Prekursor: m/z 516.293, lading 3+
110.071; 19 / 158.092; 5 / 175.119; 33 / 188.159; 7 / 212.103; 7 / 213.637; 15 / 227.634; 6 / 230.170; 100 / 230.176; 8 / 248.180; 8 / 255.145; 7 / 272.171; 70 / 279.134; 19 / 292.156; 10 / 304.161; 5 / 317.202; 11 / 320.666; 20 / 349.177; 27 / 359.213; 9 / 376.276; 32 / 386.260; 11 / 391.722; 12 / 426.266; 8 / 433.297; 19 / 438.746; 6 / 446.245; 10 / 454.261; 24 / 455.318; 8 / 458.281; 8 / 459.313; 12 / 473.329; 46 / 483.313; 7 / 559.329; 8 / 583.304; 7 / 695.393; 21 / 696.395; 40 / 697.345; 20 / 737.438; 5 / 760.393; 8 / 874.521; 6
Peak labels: y2 +PY = 279.13; y4 +TK[TMT6plex] = 737.44; b1 +[TMT6plex]-S = 317.20; b2 +H = 454.26; b2++ = 227.63; b3 +E = 583.30; b3++ = 292.16; b4++ +G = 320.67; b5 +G = 697.35; b5++ = 349.18; a2 = 426.27; imm. H = 110.07; cleaved tag = 230.17
Sequence: [TMT6plex]-SHEGGITK[TMT6plex]PY (prob. 99%)
Mods: a TMT 6/10/11-plex tag on the N-terminus and a TMT 6/10/11-plex tag on K8
Intensity explained: 39%
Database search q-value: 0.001
Termini: one end was not made by the enzyme
Residues the ladder does not order: T7-K8, P9-Y10

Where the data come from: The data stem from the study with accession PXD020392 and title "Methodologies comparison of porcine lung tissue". Source organism: Sus scrofa domesticus. Sample details: material: lung tissue; tmt mix: control and hydrogen sulfide inhalation lung samples; fraction: fraction 4. Digested with trypsin. For these measurements the instrument was Orbitrap Fusion Lumos and fragmentation was done by HCD.